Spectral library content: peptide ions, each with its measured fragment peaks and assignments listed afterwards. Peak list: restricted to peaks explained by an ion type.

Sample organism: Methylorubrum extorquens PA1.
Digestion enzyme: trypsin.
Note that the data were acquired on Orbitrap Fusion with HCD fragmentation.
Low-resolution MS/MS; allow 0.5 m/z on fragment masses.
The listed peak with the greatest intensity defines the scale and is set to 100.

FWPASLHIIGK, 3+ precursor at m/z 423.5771
120.15 100 Imm-F
147.04 29 y1
159.03 27 Imm-W
187.11 37 y2-NH3
204.08 36 y2
306.14 56 a2
317.32 18 y3
334.02 18 b2
419.74 8 y8++
430.27 17 y4
459.27 10 y9-H2O++
567.34 15 y5
767.58 30 y7
768.68 8 y7 isotope
838.51 35 y8
Posterior probability: 0.99

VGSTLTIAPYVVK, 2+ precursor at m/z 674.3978
129.14 9 a2 or y1-H2O
147.13 14 y1
157.08 8 b2
226.19 7 b3-H2O
228.14 8 y2-H2O
244.18 8 b3
246.17 13 y2
327.22 17 b4-H2O or y3-H2O
345.20 9 b4 or y3
395.24 12 y7++
430.34 16 a5
440.20 8 b5-H2O
458.22 12 b5
493.28 8 y9-H2O++
531.31 5 a6
541.33 12 b6-H2O
543.94 18 y10-H2O++
605.37 52 y5
606.49 17 y5 isotope
615.84 7 y12-H2O++
665.27 10 precursor-H2O++
676.47 67 y6
677.42 14 y6 isotope
789.51 50 y7
790.64 12 y7 isotope
890.56 100 y8
891.60 40 y8 isotope
1003.69 23 y9
1004.65 6 y9 isotope
1248.84 5 y12
Posterior probability: 0.99